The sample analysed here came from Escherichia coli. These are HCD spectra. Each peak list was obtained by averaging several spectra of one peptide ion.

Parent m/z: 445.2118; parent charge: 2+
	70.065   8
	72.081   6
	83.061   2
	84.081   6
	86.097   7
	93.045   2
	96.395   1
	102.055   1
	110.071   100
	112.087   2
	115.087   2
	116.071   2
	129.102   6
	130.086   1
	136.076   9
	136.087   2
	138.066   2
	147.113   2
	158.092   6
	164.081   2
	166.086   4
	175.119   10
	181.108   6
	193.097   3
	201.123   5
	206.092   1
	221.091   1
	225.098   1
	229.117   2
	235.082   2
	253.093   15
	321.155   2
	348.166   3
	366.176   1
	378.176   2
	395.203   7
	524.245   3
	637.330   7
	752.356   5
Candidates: {"HDIEGYR": "99%"}
Modified residues: none; Calculated mass: 888.4090 Da; Explained intensity: 77%; Residues the ladder does not order: G5-Y6
Fragment assignments: Imm-L/I = 86.097 | Imm-E = 102.055 | Imm-H = 110.071 | Imm-R-NH3 = 112.087 | Imm-Y = 136.076 | y1-NH3+ = 158.092 | y1+ = 175.119 | GY-CO internal = 193.097 | DI-CO internal = 201.123 | GY internal = 221.091 | a2+ = 225.098 | DI internal = 229.117 | b2-H2O+ = 235.082 | b2+ = 253.093 | y2-NH3+ = 321.155 | b3-H2O+ = 348.166 | b3+ = 366.176 | y3-NH3+ = 378.176 | y3+ = 395.203 | y4+ = 524.245 | y5+ = 637.330 | y6+ = 752.356